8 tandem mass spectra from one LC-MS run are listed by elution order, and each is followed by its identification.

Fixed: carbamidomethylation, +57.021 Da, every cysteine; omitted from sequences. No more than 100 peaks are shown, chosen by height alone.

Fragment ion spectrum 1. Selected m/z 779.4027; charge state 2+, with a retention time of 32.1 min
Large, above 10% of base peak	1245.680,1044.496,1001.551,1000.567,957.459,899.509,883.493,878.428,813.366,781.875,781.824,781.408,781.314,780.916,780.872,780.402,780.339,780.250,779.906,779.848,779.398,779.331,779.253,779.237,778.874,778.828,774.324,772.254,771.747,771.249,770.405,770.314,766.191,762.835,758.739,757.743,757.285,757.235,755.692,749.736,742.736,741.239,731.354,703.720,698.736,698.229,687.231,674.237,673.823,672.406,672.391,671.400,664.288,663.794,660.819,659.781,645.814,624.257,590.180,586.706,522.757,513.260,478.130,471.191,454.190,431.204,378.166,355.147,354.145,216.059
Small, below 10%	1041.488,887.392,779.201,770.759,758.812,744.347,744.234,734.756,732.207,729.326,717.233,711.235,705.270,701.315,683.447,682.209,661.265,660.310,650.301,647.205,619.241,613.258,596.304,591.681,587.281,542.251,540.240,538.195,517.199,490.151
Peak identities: b(4)-17 = 454.19, b(5)-18 = 540.24, y(6) = 671.40, y(6) M+1 = 672.41, b(7)-17 = 757.29, parent-18^2 = 770.41, b(7) = 774.32, y(8) = 899.51, y(9) = 1000.57
Leading candidate: QVNESTDIPNITVK [0.90]

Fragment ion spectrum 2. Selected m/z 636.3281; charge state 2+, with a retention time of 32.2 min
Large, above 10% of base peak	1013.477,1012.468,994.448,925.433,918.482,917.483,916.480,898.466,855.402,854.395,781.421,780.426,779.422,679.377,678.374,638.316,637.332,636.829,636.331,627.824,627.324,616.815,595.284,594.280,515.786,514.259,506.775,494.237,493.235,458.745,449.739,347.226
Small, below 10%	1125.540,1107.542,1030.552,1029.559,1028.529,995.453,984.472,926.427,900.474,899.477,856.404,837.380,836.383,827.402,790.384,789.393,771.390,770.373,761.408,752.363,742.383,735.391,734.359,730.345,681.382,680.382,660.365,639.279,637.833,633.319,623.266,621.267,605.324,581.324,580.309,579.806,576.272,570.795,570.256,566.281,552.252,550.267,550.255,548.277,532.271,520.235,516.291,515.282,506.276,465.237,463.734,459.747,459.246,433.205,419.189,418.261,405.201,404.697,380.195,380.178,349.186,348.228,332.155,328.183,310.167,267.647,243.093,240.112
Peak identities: b(2) = 243.09, a(3) = 328.18, int. PYA = 332.16, y(3) = 347.23, y(3) M+1 = 348.23, y(4) = 418.26, int. PYAS = 419.19, int. TPYA = 433.21, y(8)-18^2 = 449.74, y(8)^2 = 458.75, y(8)^2 M+1 = 459.25, y(8)^2 M+2 = 459.75, a(4) = 465.24, b(4) = 493.24, b(4) M+1 = 494.24, y(9)-18^2 = 506.28, y(9)-17^2 = 506.78, y(9)^2 = 515.28, int. PYASL = 532.27, y(10)-18^2 = 570.80, b(5)-18 = 576.27, y(10)^2 = 579.81, y(5) = 581.32, b(5) = 594.28, b(5) M+1 = 595.28, parent-18^2 = 627.32, parent-18^2 M+1 = 627.82, parent^2 = 636.33, parent^2 M+1 = 636.83, parent^2 M+2 = 637.33, parent^2 M+3 = 637.83, y(6)-18 = 660.37, y(6) = 678.37, y(6) M+1 = 679.38, y(6) M+2 = 680.38, y(7)-18 = 761.41, y(7) = 779.42, y(7) M+1 = 780.43, b(7)-18 = 836.38, b(7)-18 M+1 = 837.38, b(7) = 854.40, b(7) M+1 = 855.40, b(7) M+2 = 856.40, y(8)-18 = 898.47, y(8)-18 M+1 = 899.48, y(8)-18 M+2 = 900.47, y(8) = 916.48, y(8) M+1 = 917.48, y(8) M+2 = 918.48, b(8) = 925.43, a(9) = 984.47, b(9)-18 = 994.45, b(9)-18 M+1 = 995.45, b(9) = 1012.47, y(9) = 1029.56, b(10)-18 = 1107.54, b(10) = 1125.54
Leading candidate: [Acetyl]-AEIHTPYASLK [0.99]

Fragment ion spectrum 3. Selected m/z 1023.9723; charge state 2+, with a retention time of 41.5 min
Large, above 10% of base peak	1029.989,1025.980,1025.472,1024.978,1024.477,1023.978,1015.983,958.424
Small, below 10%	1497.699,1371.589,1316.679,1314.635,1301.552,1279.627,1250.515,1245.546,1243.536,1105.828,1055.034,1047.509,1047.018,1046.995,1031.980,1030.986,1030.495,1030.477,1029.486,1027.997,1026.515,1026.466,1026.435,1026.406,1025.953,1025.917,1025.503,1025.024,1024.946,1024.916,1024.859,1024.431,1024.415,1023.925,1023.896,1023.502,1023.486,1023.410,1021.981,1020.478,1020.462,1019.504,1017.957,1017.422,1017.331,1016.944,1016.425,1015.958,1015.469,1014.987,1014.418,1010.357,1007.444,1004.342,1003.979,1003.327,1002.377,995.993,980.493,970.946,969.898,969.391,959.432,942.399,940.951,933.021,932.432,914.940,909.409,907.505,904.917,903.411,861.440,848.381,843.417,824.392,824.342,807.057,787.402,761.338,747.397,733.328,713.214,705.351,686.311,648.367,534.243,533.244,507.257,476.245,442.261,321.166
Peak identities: b(4) = 442.26, y(13)^2 = 686.31, y(6) = 733.33, b(7) = 747.40, b(8)-17 = 787.40, b(9)-18 = 843.42, b(9) = 861.44, y(17)^2 = 903.41, y(8) = 958.42, y(8) M+1 = 959.43, parent-18^2 = 1014.99, parent-17^2 = 1015.47, parent^2 = 1023.98, parent^2 M+1 = 1024.48, y(11) = 1243.54, b(13) = 1314.64, y(13) = 1371.59, b(15)-18 = 1497.70
Leading candidate: IQTVSFAGGPMPQNSPMER [0.90]

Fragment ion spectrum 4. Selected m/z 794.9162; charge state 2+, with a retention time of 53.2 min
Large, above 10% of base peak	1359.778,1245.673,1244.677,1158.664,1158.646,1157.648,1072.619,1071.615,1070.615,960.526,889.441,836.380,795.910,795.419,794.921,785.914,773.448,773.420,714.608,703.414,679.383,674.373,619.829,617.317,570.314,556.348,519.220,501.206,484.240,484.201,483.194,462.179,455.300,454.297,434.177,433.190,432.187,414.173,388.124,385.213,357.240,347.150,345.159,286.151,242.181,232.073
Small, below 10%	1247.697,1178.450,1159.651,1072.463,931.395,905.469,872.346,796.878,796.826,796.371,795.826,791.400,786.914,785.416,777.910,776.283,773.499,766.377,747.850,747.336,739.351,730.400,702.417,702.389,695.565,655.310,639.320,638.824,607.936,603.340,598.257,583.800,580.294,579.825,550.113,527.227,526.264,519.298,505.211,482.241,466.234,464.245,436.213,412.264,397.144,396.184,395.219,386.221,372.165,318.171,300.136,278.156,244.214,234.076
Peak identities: b(2) = 232.07, b(3) = 345.16, b(4)-18 = 414.17, b(4) = 432.19, b(4) M+1 = 433.19, y(4) = 454.30, y(4) M+1 = 455.30, b(5)-18 = 501.21, b(5) = 519.22, b(6)-18 = 598.26, y(13)^2 = 679.38, y(6) = 702.42, y(7) = 773.45, parent-18^2 = 785.91, parent^2 = 794.92, parent^2 M+1 = 795.42, y(10) = 1070.62, y(10) M+1 = 1071.62, y(10) M+2 = 1072.62, y(11) = 1157.65, y(11) M+1 = 1158.65, y(11) M+2 = 1159.65, y(12) = 1244.68, y(12) M+1 = 1245.67
Leading candidate: CALSSPSLAFTPPIK [0.99]

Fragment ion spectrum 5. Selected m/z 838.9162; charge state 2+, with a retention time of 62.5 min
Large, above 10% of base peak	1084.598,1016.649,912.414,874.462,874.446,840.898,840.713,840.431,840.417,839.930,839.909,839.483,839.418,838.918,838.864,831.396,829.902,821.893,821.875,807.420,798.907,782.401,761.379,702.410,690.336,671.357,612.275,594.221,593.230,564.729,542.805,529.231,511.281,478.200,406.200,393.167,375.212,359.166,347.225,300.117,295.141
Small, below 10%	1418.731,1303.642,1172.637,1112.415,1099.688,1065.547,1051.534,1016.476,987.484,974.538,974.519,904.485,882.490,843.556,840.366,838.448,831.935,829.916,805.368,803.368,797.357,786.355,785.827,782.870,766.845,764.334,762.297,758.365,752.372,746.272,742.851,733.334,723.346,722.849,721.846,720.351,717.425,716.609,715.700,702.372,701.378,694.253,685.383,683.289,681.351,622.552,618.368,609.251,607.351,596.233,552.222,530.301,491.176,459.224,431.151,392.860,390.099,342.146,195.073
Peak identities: b(2)-17 = 195.07, b(3)-17 = 342.15, b(3) = 359.17, y(10)^2 = 542.81, b(5) = 593.23, y(6) = 690.34, y(7) = 761.38, b(7)-17 = 786.36, b(7) = 803.37, parent-18^2 = 829.92, parent^2 = 838.92, parent^2 M+1 = 839.42, y(8) = 874.46, b(9) = 987.48, y(10) = 1084.60
Leading candidate: NPFM[Oxidation]SPLLAPDSMLK [0.90]

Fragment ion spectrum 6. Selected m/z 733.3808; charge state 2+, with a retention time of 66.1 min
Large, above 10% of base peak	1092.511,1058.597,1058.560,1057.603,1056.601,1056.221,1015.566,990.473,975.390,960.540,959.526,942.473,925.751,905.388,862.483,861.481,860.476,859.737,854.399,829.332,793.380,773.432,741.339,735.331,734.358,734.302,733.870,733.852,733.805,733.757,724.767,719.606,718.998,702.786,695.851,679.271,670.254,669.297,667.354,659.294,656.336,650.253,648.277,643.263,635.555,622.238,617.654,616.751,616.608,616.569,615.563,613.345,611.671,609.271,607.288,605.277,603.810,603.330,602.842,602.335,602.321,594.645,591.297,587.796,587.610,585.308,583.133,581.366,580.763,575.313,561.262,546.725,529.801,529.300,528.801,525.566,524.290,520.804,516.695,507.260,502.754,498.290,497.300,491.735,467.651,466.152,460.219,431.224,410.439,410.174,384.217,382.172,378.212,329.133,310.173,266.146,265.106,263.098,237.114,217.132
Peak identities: b(2) = 263.10, a(3) = 382.17, b(3) = 410.17, int. FPVS = 431.22, y(5) = 497.30, y(10)^2 = 528.80, y(10)^2 M+1 = 529.30, y(10)^2 M+2 = 529.80, y(11)^2 = 602.34, y(11)^2 M+1 = 602.84, y(7) = 773.43, y(8) = 860.48, y(8) M+1 = 861.48, y(8) M+2 = 862.48, y(9) = 959.53, y(10) = 1056.60, y(10) M+1 = 1057.60
Leading candidate: FDFPVSYLPGPVK [0.90]

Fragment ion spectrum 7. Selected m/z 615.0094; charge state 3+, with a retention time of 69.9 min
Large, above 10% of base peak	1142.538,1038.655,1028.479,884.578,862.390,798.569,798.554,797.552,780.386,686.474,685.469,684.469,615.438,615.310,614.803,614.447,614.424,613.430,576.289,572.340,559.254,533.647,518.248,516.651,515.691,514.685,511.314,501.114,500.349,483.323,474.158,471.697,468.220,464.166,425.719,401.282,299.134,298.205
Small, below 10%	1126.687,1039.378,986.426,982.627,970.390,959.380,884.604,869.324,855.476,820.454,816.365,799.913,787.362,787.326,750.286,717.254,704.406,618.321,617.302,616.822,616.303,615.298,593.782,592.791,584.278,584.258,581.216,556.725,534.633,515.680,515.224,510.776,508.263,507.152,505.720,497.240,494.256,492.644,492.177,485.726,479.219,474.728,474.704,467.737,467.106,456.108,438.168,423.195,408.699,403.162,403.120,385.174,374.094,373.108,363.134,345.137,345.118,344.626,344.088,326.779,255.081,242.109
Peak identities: int. SGP = 242.11, y(3) = 401.28, y(4)-17 = 483.32, y(4) = 500.35, y(10)-17^2 = 511.31, y(6) = 684.47, y(6) M+1 = 685.47, y(6) M+2 = 686.47, b(7)-18 = 787.36, y(7) = 797.55, y(7) M+1 = 798.55, b(8) = 862.39, y(8) = 884.58, y(10) = 1038.66, b(11)-17 = 1142.54
Leading candidate: LIENM[Oxidation]TSGPSLALVLLR [0.90]

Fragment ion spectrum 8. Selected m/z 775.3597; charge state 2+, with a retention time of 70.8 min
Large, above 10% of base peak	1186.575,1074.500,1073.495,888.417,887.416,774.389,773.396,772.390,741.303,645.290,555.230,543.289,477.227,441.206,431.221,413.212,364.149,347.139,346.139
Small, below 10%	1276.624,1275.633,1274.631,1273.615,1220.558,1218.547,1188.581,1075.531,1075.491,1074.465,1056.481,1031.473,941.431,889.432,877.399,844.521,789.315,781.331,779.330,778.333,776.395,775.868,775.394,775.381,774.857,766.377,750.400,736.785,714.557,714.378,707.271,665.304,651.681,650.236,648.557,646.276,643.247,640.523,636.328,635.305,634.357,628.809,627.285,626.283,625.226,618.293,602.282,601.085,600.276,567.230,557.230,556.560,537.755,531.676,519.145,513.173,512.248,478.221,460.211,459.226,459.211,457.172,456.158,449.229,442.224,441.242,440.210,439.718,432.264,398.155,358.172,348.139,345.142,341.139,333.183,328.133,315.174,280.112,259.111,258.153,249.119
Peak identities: a(2) = 249.12, b(2)-18 = 259.11, y(2) = 333.18, b(3)-18 = 346.14, b(3)-18 M+1 = 347.14, b(3) = 364.15, y(3) = 432.26, int. PDQV = 440.21, b(4)-18 = 459.23, b(4) = 477.23, int. LWDP = 512.25, y(4)-17 = 543.29, int. PDQVW = 626.28, y(10)-17^2 = 628.81, b(5)-18 = 645.29, y(6) = 772.39, y(6) M+1 = 773.40, b(6) = 778.33, y(7) = 887.42, y(7) M+1 = 888.42, y(8)-17 = 1056.48, y(8) = 1073.50, y(8) M+1 = 1074.50, y(9) = 1186.58, y(10) = 1273.62
Leading candidate: EFSLWDPDQVWK [0.99]

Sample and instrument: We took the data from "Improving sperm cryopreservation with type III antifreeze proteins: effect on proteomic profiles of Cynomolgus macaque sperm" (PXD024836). Sample conditions: organism: Macaca fascicularis; material: sperm. The protein sample was treated with trypsin for digestion. Instrument used: timsTOF Pro.